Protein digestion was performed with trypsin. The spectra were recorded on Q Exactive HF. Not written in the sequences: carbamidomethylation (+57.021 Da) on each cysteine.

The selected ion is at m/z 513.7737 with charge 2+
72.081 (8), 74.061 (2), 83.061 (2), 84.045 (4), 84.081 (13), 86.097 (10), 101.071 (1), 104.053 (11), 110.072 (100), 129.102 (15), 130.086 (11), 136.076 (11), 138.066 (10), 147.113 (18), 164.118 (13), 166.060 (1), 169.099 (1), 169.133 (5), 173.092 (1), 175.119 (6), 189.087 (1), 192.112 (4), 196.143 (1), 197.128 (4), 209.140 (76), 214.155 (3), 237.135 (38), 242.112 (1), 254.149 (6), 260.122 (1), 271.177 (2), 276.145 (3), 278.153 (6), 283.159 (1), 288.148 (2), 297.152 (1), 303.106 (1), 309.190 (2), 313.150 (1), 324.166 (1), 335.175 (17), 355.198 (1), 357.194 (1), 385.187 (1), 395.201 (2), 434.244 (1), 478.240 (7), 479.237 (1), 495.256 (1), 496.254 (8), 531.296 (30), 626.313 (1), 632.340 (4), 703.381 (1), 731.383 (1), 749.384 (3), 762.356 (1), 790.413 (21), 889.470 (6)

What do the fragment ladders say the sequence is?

Given a precursor m/z of 513.7737 and a charge of 2+, the neutral mass equals 1025.533 Da.

y series | from C-terminus | start H2O + H+ (19.018):
y1 147.113: +128.095 = K
y2 278.153: +131.040 = M
y3 335.175: +57.022 = G
y4 434.244: +99.069 = V
y5 531.296: +97.052 = P
y6 632.340: +101.044 = T
y7 703.381: +71.041 = A
y8 790.413: +87.032 = S
y9 889.470: +99.057 = V
From the last y ion to the intact peptide (MH+): 137.07 = H

b ions in order from the N-terminus, measured from a proton (1.007):
b2 237.135: +236.128 = possibly H + V (order not shown)
b3 324.166: +87.031 = S
b4 395.201: +71.035 = A
b5 496.254: +101.053 = T
b? 749.384: +253.130 = a gap (residues unknown)
Spacing between the final b ion and MH+ minus water: 259.15 = possibly K + M (order not shown)

The matched peptide is HVSATPVGMK, calculated mass 1025.533 Da.

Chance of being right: 99%
What each peak is: {"immonium V": 72.081, "immonium T": 74.061, "immonium K-NH3": 84.081, "immonium M": 104.053, "immonium H": 110.072, "y1-H2O": 129.102, "y1-NH3": 130.086, "y1": 147.113, "PV-CO internal": 169.133, "AT internal": 173.092, "PV internal": 197.128, "a2": 209.140, "b2": 237.135, "SAT-H2O internal": 242.112, "PVG internal": 254.149, "SAT internal": 260.122, "y2": 278.153, "b6-H2O++": 288.148, "b6++": 297.152, "b3": 324.166, "y3": 335.175, "TPVG internal": 355.198, "PVGM internal": 385.187, "b4": 395.201, "y4": 434.244, "b5-H2O": 478.240, "b5": 496.254, "y5": 531.296, "y6": 632.340, "y7": 703.381, "b8-H2O": 731.383, "b8": 749.384, "y8": 790.413, "y9": 889.470}